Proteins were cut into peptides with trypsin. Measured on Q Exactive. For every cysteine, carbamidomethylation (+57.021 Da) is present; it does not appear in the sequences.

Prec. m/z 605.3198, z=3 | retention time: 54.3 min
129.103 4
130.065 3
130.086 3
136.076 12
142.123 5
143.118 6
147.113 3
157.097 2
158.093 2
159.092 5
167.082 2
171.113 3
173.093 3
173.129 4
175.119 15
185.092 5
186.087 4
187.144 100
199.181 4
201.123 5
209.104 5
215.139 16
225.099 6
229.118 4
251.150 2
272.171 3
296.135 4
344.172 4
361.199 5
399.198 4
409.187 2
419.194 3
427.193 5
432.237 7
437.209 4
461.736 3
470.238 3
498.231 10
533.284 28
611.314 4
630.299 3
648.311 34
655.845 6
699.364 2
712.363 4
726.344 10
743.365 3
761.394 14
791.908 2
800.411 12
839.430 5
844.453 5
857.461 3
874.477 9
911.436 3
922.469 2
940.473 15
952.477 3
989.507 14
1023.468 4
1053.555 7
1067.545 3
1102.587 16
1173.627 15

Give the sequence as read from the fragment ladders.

The neutral mass calculated from the precursor m/z 605.3198 and charge 3+ is 1812.938 Da.

Reading the y ions from the C-terminus, with water plus a proton (19.018) as the start:
y1 175.119: +156.101 = R
y2 361.199: +186.080 = W
y3 432.237: +71.038 = A
y4 533.284: +101.047 = T
y5 648.311: +115.027 = D
y6 761.394: +113.083 = L/I
y7 874.477: +113.083 = L/I
y8 989.507: +115.030 = D
y9 1102.587: +113.080 = L/I
y10 1173.627: +71.040 = A
From: last y ion; to: whole peptide (MH+); difference: 640.32 = a gap of unknown composition

b fragments, read from the N-terminus, starting with one proton (1.007):
b2 215.139: +214.132 = a gap consistent with L/I + T
b ion 712.363: +497.224 = a gap of unknown composition
b ion 940.473: +228.110 = a gap consistent with D + L/I, or E + V, or M + P
b ion 1053.555: +113.082 = L/I

Given the precursor mass, the b ion at 215.139 and the y ion at 1173.627 break bonds that are 426.19 apart: a gap of unknown composition

Partial sequence: [gap 214.132][gap 426.19]ALDLLDTAWR. L stands for leucine or isoleucine, which have the same mass.

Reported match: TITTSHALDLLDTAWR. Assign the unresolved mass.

214.132: TI, 214.132 by calculation
426.19: TTSH, 426.186 by calculation
Peptide mass: 1812.937 Da (calculated).

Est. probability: 99%
Peak assignments:
m/z 158.093: y1-17
m/z 159.092: W immonium
m/z 173.093: int. TA
m/z 175.119: y1
m/z 187.144: a2
m/z 201.123: int. LD-28
m/z 209.104: int. HA
m/z 215.139: b2
m/z 225.099: int. SH
m/z 229.118: int. LD
m/z 296.135: int. SHA
m/z 344.172: y2-17
m/z 361.199: y2
m/z 427.193: int. TTSH
m/z 432.237: y3
m/z 461.736: b9-18(2+)
m/z 533.284: y4
m/z 630.299: y5-18
m/z 648.311: y5
m/z 655.845: y11(2+)
m/z 699.364: y12(2+)
m/z 712.363: b7
m/z 761.394: y6
m/z 800.411: y14(2+)
m/z 857.461: y7-17
m/z 874.477: y7
m/z 922.469: b9-18
m/z 940.473: b9
m/z 989.507: y8
m/z 1053.555: b10
m/z 1102.587: y9
m/z 1173.627: y10